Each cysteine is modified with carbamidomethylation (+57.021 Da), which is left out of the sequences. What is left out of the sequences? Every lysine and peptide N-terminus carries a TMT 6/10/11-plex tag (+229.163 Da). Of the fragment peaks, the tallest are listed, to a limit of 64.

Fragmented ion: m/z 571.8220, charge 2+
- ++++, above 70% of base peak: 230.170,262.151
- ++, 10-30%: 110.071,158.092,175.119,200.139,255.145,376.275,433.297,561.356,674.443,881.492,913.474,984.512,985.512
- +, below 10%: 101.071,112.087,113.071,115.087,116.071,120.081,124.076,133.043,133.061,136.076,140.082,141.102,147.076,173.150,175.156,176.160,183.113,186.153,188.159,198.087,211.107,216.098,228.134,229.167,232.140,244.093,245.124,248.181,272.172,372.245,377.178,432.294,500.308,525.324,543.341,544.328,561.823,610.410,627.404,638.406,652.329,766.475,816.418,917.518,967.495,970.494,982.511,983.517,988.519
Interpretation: PPTLQDSR (99%)
PTMs: only the fixed ones
Theoretical neutral mass: 1141.6294 Da
Precursor error: +0.0 ppm
Specificity: one end was not made by the enzyme
Ion assignments: 101.071 [imm. Q], 112.087 [imm. R-NH3], 158.092 [y1-NH3], 175.119 [y1], 230.170 [cleaved tag], 245.124 [y2-NH3], 262.151 [y2], 377.178 [y3], 525.324 [b3], 610.410 [a4], 638.406 [b4], 816.418 [y7], 881.492 [b6]

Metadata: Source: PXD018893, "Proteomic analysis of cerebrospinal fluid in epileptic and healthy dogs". The sample comes from Canis lupus familiaris. Conditions of this sample: material: cerebrospinal fluid. The protease here was trypsin. The instrument in this experiment was Q Exactive Plus.